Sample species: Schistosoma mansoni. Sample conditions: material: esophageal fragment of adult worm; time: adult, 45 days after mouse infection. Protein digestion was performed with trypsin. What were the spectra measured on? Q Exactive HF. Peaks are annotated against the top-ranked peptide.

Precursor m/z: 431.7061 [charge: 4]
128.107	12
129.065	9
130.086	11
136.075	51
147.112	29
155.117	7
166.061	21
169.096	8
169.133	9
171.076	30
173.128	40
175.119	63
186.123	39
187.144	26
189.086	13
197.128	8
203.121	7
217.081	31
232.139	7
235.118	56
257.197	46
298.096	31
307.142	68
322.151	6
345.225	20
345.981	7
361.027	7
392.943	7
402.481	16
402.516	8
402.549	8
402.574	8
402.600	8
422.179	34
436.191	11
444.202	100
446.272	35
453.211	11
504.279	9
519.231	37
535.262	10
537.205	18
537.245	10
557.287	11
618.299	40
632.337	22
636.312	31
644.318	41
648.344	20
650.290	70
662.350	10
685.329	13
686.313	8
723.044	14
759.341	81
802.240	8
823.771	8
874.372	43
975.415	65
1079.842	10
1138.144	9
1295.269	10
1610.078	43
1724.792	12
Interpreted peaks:
mz,ion
147.112,y1 +K
307.142,y2 +C(+57.02)
444.202,y3 +H
557.287,y4 +I
644.318,y5 +S
759.341,y6 +D
874.372,y7 +D
975.415,y8 +T
197.128,b2 +VP
535.262,b5 +HSN
636.312,b6 +T
130.086,y1-NH3
618.299,b6-H2O
169.133,a2
322.151,int(PHS)
436.191,int(PHSN)
453.211,int(DSIH)
537.245,int(PHSNT)
Call: VPHSNTITDDSIHC(+57.02)K (99%)
Modified residues: carbamidomethylation on C14; Theoretical neutral mass: 1722.7995 Da; Cleavages seen: 11 of 14; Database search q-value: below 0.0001; Measured neutral mass: 1722.795 Da; Stretches of unproven order: V1-P2, H3-N5